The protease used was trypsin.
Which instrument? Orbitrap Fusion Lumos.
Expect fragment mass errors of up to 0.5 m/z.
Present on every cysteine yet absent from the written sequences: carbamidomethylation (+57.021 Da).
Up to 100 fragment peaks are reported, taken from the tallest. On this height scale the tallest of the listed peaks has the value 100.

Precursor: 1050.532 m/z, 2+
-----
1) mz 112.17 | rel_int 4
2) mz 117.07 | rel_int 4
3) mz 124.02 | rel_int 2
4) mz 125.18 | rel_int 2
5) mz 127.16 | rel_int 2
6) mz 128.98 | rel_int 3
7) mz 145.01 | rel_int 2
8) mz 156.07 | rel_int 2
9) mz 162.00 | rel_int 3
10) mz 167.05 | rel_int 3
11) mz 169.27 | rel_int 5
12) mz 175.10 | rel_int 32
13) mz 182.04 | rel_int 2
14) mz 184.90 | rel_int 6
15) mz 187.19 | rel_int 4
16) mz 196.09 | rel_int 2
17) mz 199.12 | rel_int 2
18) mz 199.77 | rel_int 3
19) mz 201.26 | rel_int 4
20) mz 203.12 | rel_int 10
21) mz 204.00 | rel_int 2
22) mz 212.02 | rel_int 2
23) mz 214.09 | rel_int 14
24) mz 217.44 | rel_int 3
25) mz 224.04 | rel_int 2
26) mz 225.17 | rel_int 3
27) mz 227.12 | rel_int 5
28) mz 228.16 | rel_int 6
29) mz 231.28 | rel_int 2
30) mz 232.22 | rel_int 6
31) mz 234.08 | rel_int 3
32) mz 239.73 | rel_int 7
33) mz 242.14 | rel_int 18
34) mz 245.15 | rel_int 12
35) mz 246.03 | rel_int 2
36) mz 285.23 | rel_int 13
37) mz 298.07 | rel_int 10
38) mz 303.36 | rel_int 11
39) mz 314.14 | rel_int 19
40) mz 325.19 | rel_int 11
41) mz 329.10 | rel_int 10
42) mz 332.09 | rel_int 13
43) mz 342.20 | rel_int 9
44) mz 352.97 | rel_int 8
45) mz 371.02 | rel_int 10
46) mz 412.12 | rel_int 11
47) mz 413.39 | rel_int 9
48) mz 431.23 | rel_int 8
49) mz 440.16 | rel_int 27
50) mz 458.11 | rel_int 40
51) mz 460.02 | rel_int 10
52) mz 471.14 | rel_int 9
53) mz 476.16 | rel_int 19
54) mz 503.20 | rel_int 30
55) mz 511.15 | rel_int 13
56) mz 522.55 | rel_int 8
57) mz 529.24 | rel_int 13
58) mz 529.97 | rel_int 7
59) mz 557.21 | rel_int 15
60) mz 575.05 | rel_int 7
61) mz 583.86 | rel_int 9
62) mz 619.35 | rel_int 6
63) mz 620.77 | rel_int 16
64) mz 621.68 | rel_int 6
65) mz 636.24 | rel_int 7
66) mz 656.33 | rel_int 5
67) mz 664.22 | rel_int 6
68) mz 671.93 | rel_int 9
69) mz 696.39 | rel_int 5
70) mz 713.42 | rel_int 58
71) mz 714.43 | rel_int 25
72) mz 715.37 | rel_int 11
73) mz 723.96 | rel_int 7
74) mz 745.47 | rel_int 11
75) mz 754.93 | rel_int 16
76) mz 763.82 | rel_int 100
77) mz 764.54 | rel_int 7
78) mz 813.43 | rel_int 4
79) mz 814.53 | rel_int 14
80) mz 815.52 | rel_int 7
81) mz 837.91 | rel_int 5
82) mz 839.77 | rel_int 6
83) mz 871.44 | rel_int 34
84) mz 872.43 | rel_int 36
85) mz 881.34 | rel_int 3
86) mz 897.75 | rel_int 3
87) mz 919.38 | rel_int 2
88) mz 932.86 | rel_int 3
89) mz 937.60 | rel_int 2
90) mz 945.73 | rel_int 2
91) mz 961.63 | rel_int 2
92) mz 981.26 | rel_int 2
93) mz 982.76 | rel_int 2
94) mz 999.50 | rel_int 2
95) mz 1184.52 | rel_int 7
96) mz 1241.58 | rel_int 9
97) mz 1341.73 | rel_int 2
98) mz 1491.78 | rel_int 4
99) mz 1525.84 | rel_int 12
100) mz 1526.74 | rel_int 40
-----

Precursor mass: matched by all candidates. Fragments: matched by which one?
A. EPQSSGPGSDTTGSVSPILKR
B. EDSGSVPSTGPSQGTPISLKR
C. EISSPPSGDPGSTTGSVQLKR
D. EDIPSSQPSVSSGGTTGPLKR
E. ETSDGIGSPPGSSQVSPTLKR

B. Ion types: b and y; matched: 6 for A, 17 for B, 4 for C, 5 for D and 3 for E.

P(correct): 99%
Assigned peaks:
763.82,y15²⁺
713.42,y6
458.11,b5-H2O
871.44,y8
175.10,y1
503.20,y4
714.43,y6 iso1
314.14,b3-H2O
476.16,b5
620.77,y12²⁺
557.21,b6-H2O
814.53,y7
285.23,y2-H2O
332.09,b3
1525.84,y15
245.15,b2
303.36,y2
371.02,b4-H2O
815.52,y7 iso1
696.39,y6-NH3
227.12,b2-H2O
999.50,y9
1341.73,y13